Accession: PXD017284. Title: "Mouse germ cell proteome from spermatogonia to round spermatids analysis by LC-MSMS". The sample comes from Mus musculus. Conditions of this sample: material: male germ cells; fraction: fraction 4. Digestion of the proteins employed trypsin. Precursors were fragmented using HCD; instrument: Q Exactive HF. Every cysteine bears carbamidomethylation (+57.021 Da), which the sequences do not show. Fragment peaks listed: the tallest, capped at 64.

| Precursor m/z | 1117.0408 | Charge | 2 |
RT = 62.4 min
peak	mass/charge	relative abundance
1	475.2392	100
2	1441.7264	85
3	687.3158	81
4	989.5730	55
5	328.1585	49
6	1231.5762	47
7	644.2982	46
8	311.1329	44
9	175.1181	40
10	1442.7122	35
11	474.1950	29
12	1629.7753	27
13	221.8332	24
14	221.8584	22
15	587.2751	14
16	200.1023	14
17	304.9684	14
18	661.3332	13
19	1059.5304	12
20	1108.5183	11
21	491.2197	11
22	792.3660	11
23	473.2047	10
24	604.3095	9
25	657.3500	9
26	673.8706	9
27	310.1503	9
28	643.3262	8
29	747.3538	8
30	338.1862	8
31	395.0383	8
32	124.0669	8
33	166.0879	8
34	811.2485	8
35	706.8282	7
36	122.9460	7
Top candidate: QAQYLGMPIN[+0.9840]GPFKPDHYR
How sure: highly likely
Lower-ranked matches: nothing close
Formula: C102H149N27O28S
Calculated mass: 2232.0786 Da
Precursor error: -5.2 ppm
Backbone bonds with an ion: 12 of 18
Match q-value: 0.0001
Peak annotations:
y1	175.1181
b2	200.1023
b3-H2O	310.1503
b3-NH3	311.1329
b3	328.1585
y2	338.1862
b4-H2O	473.2047
b4-NH3	474.1950
y3	475.2392
b4	491.2197
b5-NH3	587.2751
b5	604.3095
b6-H2O	643.3262
b6-NH3	644.2982
b6	661.3332
y5	687.3158
b7	792.3660
y8	1059.5304
prec-NH3²⁺	1108.5183
y10	1231.5762
y12	1441.7264
y14	1629.7753